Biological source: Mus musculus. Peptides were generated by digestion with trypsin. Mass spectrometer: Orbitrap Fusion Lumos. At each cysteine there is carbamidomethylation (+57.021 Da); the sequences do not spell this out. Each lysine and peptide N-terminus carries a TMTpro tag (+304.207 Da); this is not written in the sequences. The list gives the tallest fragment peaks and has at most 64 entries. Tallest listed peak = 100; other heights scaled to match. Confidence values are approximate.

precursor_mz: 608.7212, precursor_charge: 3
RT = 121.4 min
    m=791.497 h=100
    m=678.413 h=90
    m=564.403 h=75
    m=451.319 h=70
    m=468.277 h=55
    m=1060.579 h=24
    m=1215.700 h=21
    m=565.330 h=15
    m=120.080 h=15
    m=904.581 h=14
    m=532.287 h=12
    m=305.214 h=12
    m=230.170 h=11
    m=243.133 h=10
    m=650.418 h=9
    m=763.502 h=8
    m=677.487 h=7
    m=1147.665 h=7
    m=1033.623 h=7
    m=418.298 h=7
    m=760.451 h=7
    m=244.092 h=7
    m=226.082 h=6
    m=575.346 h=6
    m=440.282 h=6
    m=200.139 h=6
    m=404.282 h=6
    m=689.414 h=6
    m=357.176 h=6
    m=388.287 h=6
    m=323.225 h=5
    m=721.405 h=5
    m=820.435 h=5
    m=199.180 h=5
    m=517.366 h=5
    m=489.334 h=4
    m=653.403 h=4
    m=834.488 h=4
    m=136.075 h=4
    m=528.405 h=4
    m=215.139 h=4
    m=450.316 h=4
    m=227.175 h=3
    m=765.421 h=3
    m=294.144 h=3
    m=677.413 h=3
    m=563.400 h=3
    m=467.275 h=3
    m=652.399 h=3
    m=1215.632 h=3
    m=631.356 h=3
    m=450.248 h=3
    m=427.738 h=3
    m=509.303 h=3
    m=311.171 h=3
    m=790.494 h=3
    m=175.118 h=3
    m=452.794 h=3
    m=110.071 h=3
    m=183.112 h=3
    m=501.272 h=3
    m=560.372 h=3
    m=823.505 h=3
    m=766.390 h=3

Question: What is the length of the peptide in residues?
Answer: The peptide is 10 residues long.

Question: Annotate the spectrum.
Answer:
136.075  immonium Y
199.180  int LL-CO
215.139  int LE-CO
226.082  int EN-H2O
227.175  int LL
243.133  int LE
244.092  int EN
305.214  tag ion
357.176  int LEN
440.282  a1
451.319  y1
468.277  b1
564.403  y2
565.330  b2
650.418  a3
677.487  y3
678.413  b3
763.502  a4
791.497  b4
904.581  b5
1033.623  b6
1147.665  b7

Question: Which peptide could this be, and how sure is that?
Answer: YPLLLENIIK, confident, 99%